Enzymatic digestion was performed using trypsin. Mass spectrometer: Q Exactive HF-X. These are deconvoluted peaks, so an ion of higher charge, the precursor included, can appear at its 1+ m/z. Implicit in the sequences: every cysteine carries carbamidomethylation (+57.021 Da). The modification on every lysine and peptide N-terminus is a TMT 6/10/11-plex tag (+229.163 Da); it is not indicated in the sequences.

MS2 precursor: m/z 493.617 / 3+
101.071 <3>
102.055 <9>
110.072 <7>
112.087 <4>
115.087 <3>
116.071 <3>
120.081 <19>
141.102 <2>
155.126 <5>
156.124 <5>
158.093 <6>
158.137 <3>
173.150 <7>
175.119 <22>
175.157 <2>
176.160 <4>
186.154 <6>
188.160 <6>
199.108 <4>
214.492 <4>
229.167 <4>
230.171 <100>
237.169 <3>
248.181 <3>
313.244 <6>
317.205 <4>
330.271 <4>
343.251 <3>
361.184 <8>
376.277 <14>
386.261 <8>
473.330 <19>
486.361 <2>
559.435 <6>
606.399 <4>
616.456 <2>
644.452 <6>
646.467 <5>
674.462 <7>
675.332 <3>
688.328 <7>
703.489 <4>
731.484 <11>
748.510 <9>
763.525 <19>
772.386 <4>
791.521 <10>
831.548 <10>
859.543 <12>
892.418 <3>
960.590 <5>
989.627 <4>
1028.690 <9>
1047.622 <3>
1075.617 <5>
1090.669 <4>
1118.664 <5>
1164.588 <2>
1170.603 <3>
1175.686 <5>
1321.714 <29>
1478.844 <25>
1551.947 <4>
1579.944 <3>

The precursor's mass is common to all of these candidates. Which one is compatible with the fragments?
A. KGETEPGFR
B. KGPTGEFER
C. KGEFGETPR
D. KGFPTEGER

Best fit: D

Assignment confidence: high
Fragment ions: 102.06 = imm(E) | 112.09 = imm(R-NH3) | 120.08 = imm(F) | 158.09 = y1-NH3 | 175.12 = y1 | 230.17 = whole tag | 361.18 = y3 | 559.44 = a1 | 616.46 = a2 | 644.45 = b2 | 688.33 = y6 | 763.53 = a3 | 791.52 = b3 | 892.42 = y8 | 989.63 = b5 | 1090.67 = a6 | 1118.66 = b6 | 1175.69 = b7 | 1478.84 = precursor